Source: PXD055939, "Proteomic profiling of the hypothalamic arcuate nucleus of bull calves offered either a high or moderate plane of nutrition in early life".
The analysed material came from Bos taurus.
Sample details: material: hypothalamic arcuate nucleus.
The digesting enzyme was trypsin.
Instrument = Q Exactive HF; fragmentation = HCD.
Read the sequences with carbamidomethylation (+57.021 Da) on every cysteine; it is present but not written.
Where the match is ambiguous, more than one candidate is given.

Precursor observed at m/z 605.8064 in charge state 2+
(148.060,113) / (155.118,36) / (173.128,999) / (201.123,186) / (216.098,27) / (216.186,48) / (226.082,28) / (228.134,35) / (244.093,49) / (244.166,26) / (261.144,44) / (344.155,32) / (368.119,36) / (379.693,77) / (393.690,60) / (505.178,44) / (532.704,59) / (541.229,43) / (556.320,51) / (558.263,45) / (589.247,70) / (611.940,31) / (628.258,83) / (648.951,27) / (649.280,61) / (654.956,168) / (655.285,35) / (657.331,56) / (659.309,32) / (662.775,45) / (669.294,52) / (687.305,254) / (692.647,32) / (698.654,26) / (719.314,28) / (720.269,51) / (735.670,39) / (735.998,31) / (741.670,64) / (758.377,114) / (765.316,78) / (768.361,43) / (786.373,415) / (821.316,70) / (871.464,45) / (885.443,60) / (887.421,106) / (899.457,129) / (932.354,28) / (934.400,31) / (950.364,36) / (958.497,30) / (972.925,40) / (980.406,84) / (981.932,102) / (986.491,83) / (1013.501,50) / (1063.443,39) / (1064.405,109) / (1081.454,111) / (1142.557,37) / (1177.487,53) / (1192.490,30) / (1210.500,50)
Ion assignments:
556.320: y5
655.285: b6
Proposed peptide: DPDEVVPVGQR, weak
Observed mass: 1209.598 Da
Likely co-fragmented peptide: TVETRDGQVINETSQHHDDLE/4 at m/z 606.53, with y1 148.060, b2 201.123, y2 261.144, y5 628.258, y6 765.316, b8 887.421, y8 980.406, b9 986.491, y9 1081.454, y10 1210.500